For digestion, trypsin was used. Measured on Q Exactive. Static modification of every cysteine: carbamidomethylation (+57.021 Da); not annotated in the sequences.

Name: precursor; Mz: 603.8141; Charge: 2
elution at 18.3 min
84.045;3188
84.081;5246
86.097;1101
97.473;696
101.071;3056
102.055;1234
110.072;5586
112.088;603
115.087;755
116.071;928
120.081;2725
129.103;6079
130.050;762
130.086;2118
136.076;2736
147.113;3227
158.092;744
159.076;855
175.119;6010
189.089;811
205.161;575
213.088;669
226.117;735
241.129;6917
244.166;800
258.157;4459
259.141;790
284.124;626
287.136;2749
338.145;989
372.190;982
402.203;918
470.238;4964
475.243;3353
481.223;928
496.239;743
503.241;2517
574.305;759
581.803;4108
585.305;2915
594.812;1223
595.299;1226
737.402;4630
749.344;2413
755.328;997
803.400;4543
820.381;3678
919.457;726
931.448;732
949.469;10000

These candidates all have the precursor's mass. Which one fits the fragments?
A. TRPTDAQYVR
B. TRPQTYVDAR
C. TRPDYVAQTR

Which one? C, TRPDYVAQTR. How many b and y ions match? 4 for A, 4 for B and 9 for C.

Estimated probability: 95%
Peak assignments:
ion	m/z
imm Q-NH3	84.05
imm Q	101.07
imm R-NH3	112.09
imm Y	136.08
y1-NH3	158.09
y1	175.12
internal-PD	213.09
b2-NH3	241.13
b2	258.16
y2-NH3	259.14
b7^2	402.20
b4	470.24
y8^2	475.24
precursor-H2O^2	594.81
precursor-NH3^2	595.30
y6	737.40
b7	803.40
b8	931.45
y8	949.47